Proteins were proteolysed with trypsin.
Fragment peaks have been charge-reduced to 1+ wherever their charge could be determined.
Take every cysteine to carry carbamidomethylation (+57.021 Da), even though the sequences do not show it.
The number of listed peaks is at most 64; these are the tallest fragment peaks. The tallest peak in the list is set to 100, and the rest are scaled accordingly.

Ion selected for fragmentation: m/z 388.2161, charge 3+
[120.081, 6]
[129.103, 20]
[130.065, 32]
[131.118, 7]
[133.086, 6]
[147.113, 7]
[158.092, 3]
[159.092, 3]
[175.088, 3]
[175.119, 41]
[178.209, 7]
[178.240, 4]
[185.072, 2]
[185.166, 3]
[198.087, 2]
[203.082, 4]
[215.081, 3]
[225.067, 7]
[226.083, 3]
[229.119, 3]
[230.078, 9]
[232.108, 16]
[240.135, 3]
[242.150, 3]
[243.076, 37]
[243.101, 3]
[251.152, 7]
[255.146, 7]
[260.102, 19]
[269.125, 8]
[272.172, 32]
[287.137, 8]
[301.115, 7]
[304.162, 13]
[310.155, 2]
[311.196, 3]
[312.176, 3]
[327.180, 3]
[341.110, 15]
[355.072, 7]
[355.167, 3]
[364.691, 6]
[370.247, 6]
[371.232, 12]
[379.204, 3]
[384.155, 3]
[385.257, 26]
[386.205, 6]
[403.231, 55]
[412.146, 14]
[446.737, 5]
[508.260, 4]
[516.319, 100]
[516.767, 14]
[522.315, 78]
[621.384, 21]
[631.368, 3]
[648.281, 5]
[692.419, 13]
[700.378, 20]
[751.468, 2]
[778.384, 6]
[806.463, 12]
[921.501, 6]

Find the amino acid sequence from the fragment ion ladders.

Precursor (3+) at m/z 388.2161: neutral mass 1161.626 Da.

y ladder, read from the C-terminal end, beginning with water plus a proton (19.018):
y1 175.119: +156.101 = R
y2 272.172: +97.053 = P
y3 385.257: +113.085 = L/I
y4 522.315: +137.058 = H
y5 621.384: +99.069 = V
y6 692.419: +71.035 = A
y7 806.463: +114.044 = N
End of the y ladder to MH+: 356.17 = a gap, left open

Reading the b ions from the N-terminus, with a proton (1.007) as the start:
b2 242.150: +241.143 = a gap that may be L/I + Q (this step gives no order)
b ion 778.384: +536.234 = a gap, left open
What is left from the last b ion to MH+ less water: 366.24 = a gap, left open

Between the cleavages of b 242.150 and y 806.463, by the precursor mass: 115.03 = D

These steps get as far as (241.143 Da)DNAVHLPR, leaving the gaps open. L = Leu or Ile.

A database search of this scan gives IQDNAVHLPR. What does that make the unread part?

IQ accounts for the 241.143 gap (calc. 241.143).
Whole peptide: calculated 1161.625 Da, measured 1161.626.

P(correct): 99%
Fragment assignments:
  158.092 y1-NH3
  175.119 y1
  242.150 b2
  255.146 y2-NH3
  272.172 y2
  301.115 int DNA
  311.196 y5(2+)
  385.257 y3
  516.767 y9-NH3(2+)
  522.315 y4
  621.384 y5
  692.419 y6
  778.384 b7
  806.463 y7